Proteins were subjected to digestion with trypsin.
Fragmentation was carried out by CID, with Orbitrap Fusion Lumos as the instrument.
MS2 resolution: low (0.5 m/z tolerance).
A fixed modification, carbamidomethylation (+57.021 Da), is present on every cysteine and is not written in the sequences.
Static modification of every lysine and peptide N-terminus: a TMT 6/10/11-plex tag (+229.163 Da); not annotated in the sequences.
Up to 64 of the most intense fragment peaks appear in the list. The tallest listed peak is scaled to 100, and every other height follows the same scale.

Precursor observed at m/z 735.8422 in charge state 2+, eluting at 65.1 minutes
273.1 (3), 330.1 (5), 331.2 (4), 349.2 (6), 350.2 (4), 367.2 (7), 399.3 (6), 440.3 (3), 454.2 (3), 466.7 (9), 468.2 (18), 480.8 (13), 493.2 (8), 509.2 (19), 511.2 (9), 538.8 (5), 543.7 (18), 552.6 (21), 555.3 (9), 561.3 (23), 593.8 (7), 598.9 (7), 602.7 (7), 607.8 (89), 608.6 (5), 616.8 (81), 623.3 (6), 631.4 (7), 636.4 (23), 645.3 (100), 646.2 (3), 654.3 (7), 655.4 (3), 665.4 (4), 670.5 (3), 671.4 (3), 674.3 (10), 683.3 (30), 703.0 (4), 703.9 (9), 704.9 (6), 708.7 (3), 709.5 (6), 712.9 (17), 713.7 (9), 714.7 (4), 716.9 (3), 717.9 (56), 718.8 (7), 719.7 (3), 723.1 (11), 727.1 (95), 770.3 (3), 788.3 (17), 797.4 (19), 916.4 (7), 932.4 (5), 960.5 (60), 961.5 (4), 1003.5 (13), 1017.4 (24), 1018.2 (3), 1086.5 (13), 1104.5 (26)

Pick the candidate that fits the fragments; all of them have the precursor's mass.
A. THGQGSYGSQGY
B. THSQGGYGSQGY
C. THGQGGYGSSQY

It's B: THSQGGYGSQGY. b and y ions matched: 17 for A, 21 for B and 5 for C.

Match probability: 99%
Assigned peaks: 645.3 -> b11 2+ | 727.1 -> prec-H2O 2+ | 607.8 -> b10-H2O 2+ | 616.8 -> b10 2+ | 960.5 -> b7 | 683.3 -> b4 | 1104.5 -> b9 | 1017.4 -> b8 | 509.2 -> b8 2+ | 797.4 -> b6 | 468.2 -> b2 | 788.3 -> y8 | 1086.5 -> b9-H2O | 480.8 -> b7 2+ | 1003.5 -> y10 | 674.3 -> y6 | 555.3 -> b3 | 511.2 -> y5 | 493.2 -> y5-H2O | 367.2 -> y3 | 916.4 -> y9 | 349.2 -> y3-H2O | 331.2 -> b1 | 961.5 -> b7 M+1 | 665.4 -> b4-H2O | 440.3 -> a2 | 454.2 -> y4 | 770.3 -> y8-H2O